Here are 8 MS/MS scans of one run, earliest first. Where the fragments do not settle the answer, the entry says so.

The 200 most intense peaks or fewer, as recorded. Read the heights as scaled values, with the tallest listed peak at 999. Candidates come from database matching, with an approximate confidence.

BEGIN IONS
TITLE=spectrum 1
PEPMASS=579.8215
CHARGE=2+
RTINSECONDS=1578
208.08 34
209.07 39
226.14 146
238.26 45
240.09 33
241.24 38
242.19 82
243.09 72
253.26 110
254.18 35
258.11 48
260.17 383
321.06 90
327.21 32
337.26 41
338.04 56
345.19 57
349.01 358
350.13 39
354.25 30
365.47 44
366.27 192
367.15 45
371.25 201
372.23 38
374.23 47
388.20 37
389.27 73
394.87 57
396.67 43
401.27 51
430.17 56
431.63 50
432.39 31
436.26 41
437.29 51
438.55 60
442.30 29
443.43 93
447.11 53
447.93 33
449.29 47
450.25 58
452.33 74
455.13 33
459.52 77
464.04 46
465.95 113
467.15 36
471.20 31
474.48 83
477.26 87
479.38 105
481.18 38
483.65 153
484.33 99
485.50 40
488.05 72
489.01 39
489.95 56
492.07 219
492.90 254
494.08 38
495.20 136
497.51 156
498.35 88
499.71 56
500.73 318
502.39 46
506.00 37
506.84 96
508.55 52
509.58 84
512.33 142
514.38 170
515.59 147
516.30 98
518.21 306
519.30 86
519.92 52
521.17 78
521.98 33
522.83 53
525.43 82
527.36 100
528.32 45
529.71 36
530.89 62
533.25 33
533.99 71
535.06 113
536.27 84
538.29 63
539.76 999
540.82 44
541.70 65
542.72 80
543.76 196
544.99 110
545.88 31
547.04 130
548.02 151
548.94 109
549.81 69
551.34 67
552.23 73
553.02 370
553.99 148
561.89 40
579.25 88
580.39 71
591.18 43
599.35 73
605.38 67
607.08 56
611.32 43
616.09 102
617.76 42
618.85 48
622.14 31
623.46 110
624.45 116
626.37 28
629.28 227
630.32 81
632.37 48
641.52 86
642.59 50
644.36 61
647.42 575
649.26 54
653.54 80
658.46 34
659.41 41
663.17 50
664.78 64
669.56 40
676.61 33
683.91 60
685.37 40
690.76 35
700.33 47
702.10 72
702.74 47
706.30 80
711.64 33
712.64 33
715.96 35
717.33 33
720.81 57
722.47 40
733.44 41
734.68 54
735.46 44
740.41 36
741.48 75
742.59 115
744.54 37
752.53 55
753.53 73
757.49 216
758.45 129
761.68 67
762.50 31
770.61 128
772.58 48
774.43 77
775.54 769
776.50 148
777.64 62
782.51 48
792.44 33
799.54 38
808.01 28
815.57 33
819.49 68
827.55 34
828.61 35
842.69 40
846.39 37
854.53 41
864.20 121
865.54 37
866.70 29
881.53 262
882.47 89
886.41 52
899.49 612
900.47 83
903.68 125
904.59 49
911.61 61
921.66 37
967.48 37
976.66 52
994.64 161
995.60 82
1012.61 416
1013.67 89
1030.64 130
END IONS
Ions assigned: 242.19 [y2-H2O] | 260.17 [y2] | 366.27 [b3-H2O] | 371.25 [y3-H2O] | 389.27 [y3] | 509.58 [y8^2+] | 512.33 [b4] | 518.21 [y4] | 519.30 [y4 isotope] | 623.46 [b5-H2O] | 624.45 [b5-NH3] | 641.52 [b5] | 647.42 [y5] | 757.49 [y6-H2O] | 758.45 [y6-H2O isotope] | 770.61 [b6] | 775.54 [y6] | 776.50 [y6 isotope] | 881.53 [b7-H2O] | 899.49 [b7] | 900.47 [b7 isotope] | 903.68 [y7] | 904.59 [y7 isotope] | 994.64 [b8-H2O] | 1012.61 [b8] | 1013.67 [b8 isotope]
Top candidate: [+27.9949]-LNKKEEELK, very likely
PTMs: formylation on the N-terminus
Molecular formula: C50H87N13O18
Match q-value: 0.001
Stretches of unproven order: none

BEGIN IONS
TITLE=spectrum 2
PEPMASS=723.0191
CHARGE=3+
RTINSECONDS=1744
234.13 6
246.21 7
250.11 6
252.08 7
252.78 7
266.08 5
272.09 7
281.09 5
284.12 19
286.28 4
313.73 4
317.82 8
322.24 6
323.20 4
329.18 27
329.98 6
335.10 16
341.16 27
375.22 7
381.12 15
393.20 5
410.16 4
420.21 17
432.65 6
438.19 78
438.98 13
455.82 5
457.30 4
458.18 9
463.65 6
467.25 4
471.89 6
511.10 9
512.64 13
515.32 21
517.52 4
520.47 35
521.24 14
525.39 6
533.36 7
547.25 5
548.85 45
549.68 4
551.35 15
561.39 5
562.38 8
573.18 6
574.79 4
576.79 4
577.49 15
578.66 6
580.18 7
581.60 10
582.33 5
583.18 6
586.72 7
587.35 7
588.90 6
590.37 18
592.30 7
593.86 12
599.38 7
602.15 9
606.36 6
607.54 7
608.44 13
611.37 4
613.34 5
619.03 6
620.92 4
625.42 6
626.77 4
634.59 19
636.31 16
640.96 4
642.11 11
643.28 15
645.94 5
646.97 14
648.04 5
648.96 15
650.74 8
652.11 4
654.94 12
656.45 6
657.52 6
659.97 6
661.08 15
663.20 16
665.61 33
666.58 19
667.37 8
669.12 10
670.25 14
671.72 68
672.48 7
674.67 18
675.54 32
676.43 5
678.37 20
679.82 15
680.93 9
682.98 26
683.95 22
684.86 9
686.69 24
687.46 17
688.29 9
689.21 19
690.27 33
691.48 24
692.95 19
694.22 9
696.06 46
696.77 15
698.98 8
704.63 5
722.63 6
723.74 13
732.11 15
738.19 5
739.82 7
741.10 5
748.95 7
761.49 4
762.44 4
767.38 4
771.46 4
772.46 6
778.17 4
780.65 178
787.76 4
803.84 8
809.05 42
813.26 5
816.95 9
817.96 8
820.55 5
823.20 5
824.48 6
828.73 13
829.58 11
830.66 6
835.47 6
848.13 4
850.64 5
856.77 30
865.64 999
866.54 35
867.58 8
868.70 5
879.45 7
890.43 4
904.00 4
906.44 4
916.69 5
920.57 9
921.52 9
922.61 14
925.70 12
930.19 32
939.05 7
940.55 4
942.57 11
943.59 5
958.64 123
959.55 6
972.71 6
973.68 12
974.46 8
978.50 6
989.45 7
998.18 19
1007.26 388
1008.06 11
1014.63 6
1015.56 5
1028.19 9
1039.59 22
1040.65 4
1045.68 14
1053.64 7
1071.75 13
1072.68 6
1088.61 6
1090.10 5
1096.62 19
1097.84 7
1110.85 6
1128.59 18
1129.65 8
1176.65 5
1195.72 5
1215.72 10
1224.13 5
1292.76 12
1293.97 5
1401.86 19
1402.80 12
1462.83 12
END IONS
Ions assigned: 329.18 [y3] | 438.19 [b5] | 515.32 [y5] | 520.47 [y10^2+] | 548.85 [y11^2+] | 671.72 [y21^3+] | 675.54 [y14^2+] | 780.65 [y16^2+] | 809.05 [y17^2+] | 865.64 [y18^2+] | 930.19 [y19^2+] | 958.64 [y20^2+] | 1007.26 [y21^2+] | 1039.59 [y10] | 1040.65 [y10 isotope]
Top candidate: GPPGEP[+15.9949]GPP[+15.9949]GPVGPP[+15.9949]GEKGEPGR, likely

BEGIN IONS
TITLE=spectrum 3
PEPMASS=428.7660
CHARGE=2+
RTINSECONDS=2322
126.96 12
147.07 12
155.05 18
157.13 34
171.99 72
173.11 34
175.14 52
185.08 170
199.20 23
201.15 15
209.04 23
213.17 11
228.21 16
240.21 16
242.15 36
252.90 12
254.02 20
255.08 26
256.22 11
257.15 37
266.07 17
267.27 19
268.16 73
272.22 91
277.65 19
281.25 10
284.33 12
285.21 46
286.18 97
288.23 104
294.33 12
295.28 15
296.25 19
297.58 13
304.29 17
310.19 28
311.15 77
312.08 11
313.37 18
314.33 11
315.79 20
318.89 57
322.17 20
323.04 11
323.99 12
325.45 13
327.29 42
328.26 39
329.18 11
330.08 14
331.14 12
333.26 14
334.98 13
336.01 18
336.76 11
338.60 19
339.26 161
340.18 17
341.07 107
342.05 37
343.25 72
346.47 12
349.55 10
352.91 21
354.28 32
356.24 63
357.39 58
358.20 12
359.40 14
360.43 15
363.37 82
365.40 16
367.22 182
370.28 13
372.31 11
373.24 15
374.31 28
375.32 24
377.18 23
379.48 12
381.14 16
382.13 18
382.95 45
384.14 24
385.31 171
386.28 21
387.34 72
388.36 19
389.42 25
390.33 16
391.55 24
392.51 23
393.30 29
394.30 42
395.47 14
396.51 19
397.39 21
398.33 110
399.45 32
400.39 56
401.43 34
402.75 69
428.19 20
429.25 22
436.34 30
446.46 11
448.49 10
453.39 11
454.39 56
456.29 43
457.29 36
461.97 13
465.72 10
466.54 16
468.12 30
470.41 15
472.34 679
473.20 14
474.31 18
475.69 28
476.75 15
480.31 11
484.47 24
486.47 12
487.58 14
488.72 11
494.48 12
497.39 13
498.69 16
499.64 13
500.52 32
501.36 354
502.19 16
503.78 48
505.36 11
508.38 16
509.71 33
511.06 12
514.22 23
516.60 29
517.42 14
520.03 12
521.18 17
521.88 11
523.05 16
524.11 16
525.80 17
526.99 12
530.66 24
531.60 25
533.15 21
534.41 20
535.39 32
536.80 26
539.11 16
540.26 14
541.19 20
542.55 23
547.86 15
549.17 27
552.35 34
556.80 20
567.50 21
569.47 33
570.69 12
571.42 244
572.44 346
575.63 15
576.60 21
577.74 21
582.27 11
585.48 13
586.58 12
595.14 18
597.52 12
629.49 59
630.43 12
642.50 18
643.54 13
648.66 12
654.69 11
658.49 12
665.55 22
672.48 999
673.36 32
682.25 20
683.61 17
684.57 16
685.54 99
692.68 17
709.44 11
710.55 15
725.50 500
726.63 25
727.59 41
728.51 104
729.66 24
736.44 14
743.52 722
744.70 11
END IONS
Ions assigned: 175.14 [y1] | 288.23 [y2] | 310.19 [b3-H2O] | 367.22 [b4-H2O] | 385.31 [b4] | 386.28 [b4 isotope] | 456.29 [b5] | 472.34 [y4] | 473.20 [y4 isotope] | 569.47 [b6] | 727.59 [y7]
Top candidate: EVVGALIR, long shot; else EK[+27.9949]GLLLR, long shot; else [+27.9949]-EKGLLLR, long shot; else QVLDLLR, long shot

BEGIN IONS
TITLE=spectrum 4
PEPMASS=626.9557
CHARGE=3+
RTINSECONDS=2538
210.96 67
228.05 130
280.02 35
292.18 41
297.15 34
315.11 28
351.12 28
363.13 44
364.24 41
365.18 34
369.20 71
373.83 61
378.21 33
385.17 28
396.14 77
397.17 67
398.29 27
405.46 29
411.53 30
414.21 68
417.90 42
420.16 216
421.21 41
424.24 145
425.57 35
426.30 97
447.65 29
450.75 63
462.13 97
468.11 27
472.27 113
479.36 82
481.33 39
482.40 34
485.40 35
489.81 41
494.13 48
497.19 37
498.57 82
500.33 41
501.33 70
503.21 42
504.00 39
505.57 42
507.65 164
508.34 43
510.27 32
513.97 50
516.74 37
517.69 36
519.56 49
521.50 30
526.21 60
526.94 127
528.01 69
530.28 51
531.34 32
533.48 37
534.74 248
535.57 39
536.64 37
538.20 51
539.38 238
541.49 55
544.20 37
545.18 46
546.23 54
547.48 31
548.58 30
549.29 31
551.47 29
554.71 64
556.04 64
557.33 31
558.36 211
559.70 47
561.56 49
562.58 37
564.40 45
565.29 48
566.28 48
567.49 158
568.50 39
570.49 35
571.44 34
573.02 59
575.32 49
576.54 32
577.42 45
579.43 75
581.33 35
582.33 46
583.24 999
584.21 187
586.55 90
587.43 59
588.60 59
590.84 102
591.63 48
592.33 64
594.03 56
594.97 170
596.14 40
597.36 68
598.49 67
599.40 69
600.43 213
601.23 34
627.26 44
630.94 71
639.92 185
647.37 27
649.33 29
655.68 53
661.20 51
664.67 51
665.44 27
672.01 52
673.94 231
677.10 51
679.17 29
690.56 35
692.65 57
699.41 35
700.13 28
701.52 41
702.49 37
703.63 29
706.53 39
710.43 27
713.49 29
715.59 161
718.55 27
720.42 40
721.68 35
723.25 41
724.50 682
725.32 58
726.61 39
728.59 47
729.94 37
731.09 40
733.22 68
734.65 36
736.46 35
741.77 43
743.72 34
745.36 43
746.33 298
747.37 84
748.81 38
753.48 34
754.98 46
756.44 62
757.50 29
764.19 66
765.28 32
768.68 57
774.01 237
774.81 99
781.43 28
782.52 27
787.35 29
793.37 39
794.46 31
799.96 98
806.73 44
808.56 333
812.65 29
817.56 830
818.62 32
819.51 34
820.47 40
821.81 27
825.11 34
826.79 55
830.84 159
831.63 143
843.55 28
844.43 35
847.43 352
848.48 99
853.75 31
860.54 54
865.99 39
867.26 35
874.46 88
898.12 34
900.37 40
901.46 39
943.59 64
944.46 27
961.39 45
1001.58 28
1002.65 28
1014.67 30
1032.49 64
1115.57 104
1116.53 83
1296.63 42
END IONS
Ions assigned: 228.05 [b2] | 315.11 [b3] | 414.21 [b4] | 420.16 [y3] | 421.21 [y3 isotope] | 424.24 [y6^2+] | 472.27 [b9-H2O^2+] | 507.65 [b10-H2O^2+] | 558.36 [b11-H2O^2+] | 567.49 [b11^2+] | 583.24 [y4] | 584.21 [y4 isotope] | 639.92 [b12-H2O^2+] | 673.94 [y11-H2O^2+] | 724.50 [y12-H2O^2+] | 745.36 [b7] | 746.33 [y5] | 747.37 [y5 isotope] | 774.01 [y13-H2O^2+] | 808.56 [b14-H2O^2+] | 817.56 [b14^2+] | 847.43 [y6] | 848.48 [y6 isotope] | 874.46 [y15-H2O^2+] | 961.39 [b9] | 1032.49 [b10] | 1296.63 [b12]
Top candidate: LNSVTTEDTATYYC[+71.0371]AR, likely

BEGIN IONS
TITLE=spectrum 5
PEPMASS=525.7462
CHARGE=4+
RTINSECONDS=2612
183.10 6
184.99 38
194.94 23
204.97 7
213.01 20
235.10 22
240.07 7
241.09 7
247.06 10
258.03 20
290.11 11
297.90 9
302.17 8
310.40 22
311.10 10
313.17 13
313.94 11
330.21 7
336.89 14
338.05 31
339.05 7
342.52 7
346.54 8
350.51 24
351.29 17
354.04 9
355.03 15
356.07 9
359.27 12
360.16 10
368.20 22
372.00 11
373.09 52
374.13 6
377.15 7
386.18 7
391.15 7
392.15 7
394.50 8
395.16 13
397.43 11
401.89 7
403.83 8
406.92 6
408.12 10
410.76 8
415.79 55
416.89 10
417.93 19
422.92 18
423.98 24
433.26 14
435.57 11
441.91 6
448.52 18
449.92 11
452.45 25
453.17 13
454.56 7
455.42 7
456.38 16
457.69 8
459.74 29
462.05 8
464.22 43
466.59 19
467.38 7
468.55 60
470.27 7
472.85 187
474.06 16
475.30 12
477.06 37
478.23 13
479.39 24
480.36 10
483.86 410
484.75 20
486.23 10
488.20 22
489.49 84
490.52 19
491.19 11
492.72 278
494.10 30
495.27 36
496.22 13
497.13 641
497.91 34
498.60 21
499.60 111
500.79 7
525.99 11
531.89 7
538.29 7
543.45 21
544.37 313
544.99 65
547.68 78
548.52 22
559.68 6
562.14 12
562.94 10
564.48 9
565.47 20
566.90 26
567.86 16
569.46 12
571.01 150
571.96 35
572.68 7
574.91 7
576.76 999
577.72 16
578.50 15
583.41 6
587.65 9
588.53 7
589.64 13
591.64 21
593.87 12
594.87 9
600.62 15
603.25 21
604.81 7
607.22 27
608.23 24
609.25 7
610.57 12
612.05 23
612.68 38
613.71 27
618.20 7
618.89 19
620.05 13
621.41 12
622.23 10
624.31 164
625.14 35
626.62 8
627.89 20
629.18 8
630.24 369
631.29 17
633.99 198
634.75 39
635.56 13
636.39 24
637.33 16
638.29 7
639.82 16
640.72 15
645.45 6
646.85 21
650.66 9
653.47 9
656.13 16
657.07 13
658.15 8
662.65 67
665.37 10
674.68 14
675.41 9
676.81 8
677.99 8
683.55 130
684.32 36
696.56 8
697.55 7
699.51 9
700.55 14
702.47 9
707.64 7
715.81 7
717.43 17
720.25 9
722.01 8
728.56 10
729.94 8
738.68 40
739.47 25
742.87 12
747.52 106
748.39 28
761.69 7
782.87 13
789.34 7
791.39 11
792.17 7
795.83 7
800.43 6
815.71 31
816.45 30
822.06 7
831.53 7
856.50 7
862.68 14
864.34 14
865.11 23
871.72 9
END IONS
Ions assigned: -
Top candidate: no confident match

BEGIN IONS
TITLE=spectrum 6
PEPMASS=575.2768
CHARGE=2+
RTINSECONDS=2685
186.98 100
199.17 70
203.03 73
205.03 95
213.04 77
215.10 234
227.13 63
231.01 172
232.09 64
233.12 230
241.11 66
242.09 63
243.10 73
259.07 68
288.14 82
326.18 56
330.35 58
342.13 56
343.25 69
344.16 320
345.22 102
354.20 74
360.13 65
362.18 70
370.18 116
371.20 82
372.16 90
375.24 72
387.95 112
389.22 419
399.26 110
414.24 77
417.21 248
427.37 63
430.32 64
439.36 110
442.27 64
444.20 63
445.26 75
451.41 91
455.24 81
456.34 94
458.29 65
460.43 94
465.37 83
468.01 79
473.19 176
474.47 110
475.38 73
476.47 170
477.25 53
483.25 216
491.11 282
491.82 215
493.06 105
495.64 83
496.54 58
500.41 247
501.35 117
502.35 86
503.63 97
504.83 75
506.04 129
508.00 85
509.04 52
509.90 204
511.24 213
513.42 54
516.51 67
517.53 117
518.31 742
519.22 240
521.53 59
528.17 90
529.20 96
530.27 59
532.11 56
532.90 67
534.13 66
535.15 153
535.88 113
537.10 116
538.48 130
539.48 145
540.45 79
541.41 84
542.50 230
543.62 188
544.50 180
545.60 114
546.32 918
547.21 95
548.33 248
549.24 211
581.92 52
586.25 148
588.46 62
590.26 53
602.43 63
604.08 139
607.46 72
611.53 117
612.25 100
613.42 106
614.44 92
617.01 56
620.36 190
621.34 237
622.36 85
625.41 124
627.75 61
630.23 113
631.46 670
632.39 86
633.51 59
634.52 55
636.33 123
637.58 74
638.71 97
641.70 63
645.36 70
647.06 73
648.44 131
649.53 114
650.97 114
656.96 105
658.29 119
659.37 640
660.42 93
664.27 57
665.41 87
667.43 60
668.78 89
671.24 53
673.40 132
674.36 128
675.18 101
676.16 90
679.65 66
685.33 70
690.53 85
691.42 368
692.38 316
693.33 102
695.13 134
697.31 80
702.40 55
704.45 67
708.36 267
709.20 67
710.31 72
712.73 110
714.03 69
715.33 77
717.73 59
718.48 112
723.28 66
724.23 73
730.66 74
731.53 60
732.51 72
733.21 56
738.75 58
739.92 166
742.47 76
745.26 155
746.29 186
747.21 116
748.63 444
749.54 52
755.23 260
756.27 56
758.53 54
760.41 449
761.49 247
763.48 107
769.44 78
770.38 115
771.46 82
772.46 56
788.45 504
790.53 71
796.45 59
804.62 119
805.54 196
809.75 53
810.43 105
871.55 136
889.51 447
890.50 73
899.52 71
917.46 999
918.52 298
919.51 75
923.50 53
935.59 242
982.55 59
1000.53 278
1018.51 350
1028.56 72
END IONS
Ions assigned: 205.03 [a2] | 215.10 [b2-H2O] | 233.12 [b2] | 288.14 [y2] | 344.16 [b3-H2O] | 362.18 [b3] | 399.26 [y3-H2O] | 417.21 [y3] | 473.19 [b4-H2O] | 491.11 [b4] | 546.32 [y4] | 547.21 [y4 isotope] | 586.25 [b5-H2O] | 659.37 [y5] | 660.42 [y5 isotope] | 715.33 [b6-H2O] | 733.21 [b6] | 788.45 [y6] | 917.46 [y7] | 918.52 [y7 isotope] | 1000.53 [y8-H2O] | 1018.51 [y8]
Top candidate: MTEELET[+27.9949]LR, likely

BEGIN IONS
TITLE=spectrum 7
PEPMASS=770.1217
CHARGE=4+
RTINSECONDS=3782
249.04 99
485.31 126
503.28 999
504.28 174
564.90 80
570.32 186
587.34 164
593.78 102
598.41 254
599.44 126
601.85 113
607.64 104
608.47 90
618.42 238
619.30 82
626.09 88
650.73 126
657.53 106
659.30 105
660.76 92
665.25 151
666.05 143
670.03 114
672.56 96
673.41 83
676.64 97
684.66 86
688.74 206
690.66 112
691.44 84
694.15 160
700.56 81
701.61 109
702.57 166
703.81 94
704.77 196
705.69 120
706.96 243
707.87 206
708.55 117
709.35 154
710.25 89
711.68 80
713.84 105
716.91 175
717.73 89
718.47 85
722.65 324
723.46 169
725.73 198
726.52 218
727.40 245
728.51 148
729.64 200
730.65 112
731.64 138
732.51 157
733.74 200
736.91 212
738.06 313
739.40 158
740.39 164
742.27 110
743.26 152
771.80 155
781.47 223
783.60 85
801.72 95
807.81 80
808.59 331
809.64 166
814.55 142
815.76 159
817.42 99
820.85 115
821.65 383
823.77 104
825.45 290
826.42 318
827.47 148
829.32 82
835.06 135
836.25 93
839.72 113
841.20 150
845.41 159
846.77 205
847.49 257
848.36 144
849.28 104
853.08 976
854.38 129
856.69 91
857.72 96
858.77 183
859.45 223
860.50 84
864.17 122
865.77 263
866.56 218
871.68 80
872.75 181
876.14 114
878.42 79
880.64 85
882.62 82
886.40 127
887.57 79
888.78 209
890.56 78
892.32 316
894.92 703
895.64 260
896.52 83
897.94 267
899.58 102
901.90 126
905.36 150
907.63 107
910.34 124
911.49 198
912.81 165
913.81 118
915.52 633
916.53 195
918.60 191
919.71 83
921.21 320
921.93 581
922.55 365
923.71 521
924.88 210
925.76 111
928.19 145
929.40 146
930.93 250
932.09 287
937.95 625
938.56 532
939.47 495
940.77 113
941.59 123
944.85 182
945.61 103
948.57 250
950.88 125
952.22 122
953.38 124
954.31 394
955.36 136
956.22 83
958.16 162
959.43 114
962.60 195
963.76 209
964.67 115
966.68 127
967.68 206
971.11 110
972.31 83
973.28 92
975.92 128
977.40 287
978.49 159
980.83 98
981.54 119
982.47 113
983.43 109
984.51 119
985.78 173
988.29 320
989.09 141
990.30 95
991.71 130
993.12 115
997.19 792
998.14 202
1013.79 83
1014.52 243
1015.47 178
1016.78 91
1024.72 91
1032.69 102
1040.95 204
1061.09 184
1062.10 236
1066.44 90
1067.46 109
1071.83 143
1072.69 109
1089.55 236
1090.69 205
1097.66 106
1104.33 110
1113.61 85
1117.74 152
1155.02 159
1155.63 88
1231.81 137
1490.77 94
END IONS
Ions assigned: 503.28 [y5] | 504.28 [y5 isotope] | 618.42 [y6] | 619.30 [y6 isotope] | 709.35 [y13^2+] | 781.47 [y7] | 808.59 [y15^2+] | 821.65 [y22^3+ or b14-H2O^2+] | 894.92 [y24^3+] | 923.71 [y17^2+] | 937.95 [b16^2+ or y25^3+] | 997.19 [y18^2+] | 1061.09 [y19^2+] | 1089.55 [y10] | 1090.69 [y10 isotope] | 1117.74 [y20^2+] | 1231.81 [y22^2+ or b10]
Top candidate: QHEGYEVLKFDDVVTNLGNHYDPTTGK at M+1, near certain
PTMs: none
Molecular formula: C136H202N36O46
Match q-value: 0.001
Stretches of unproven order: Q1-E3, G4-V7, T15-L17, G18-H20, P23-K27

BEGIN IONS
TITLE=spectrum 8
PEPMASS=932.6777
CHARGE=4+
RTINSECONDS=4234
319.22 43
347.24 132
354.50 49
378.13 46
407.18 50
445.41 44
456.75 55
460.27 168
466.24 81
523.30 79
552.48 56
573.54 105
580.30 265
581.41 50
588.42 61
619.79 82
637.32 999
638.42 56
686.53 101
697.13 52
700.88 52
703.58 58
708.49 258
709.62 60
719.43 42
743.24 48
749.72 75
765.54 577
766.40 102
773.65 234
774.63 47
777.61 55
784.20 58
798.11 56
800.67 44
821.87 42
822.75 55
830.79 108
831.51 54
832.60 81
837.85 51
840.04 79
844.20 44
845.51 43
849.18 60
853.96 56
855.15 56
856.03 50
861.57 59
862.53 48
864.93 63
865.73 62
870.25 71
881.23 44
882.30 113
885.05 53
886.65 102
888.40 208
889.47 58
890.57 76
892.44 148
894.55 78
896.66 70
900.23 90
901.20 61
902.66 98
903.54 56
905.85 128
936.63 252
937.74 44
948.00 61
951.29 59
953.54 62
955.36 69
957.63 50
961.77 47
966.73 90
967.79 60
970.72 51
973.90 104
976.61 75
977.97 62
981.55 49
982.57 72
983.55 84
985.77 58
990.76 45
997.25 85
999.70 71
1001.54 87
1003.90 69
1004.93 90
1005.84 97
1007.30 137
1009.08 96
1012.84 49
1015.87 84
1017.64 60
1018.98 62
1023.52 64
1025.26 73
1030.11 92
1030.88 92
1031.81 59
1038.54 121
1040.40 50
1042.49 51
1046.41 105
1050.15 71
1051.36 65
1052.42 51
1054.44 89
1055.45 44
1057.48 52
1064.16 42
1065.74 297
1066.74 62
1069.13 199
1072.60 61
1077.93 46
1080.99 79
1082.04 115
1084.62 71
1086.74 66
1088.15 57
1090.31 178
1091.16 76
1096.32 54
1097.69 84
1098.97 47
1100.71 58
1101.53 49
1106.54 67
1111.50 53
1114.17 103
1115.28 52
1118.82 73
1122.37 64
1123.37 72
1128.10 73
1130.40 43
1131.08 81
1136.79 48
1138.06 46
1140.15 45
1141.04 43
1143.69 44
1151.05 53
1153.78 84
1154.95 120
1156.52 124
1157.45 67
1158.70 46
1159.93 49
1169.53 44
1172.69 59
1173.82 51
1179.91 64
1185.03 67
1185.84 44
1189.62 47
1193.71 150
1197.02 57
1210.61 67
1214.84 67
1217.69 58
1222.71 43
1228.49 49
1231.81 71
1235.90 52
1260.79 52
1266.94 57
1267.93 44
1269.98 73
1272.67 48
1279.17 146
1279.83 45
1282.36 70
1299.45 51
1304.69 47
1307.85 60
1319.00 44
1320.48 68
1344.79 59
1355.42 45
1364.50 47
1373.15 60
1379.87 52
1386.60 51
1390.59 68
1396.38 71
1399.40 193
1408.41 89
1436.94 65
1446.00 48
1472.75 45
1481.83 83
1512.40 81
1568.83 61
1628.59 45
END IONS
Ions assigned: -
Top candidate: no peptide assigned

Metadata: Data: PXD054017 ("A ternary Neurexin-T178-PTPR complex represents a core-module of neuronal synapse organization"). Species in the dataset: Mus musculus and Rattus norvegicus. Conditions of this sample: material: brain membrane fraction; treatment: affinity purification with anti-XKR6; method: Orbitrap Elite, CID top10. The digestion used trypsin. Expect fragment mass errors of up to 0.5 m/z.